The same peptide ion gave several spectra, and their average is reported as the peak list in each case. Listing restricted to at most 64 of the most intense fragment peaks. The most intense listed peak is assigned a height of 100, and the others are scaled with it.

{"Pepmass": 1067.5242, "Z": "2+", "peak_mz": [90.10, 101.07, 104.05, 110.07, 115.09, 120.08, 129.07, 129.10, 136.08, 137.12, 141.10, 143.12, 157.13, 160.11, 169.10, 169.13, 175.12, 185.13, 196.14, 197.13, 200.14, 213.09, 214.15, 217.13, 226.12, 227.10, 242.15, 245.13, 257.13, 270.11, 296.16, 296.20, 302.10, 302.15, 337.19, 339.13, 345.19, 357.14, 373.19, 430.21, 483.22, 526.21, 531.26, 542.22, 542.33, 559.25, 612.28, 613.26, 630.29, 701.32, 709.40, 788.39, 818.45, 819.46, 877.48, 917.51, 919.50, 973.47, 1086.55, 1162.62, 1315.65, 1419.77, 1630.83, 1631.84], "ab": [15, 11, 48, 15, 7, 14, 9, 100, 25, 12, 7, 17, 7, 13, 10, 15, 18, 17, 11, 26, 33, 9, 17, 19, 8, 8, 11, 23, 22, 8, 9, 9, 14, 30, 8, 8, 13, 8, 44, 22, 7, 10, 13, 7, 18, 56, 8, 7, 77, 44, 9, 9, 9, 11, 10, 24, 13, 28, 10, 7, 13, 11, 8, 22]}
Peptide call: QIADDYLTQLGQGEEQVAR
Assignment confidence: very likely, 90%
Mods: none | Monoisotopic mass: 2133.0338 Da | Order not fixed by the main ion series: Q1-I2, A3-L7, T8-Q9, G11-Q12, G13-A18
Marked peaks: 175.12 y1 +R | 788.39 y7 | 973.47 y9 +GQ | 1086.55 y10 +L | 1315.65 y12 +TQ | 242.15 b2 +QI | 296.16 b3-NH3 | 526.21 b5-NH3 | 101.07 a1 | 214.15 a2 | 136.08 Imm-Y

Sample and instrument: Taxonomy: Escherichia coli. Fragmentation method: HCD.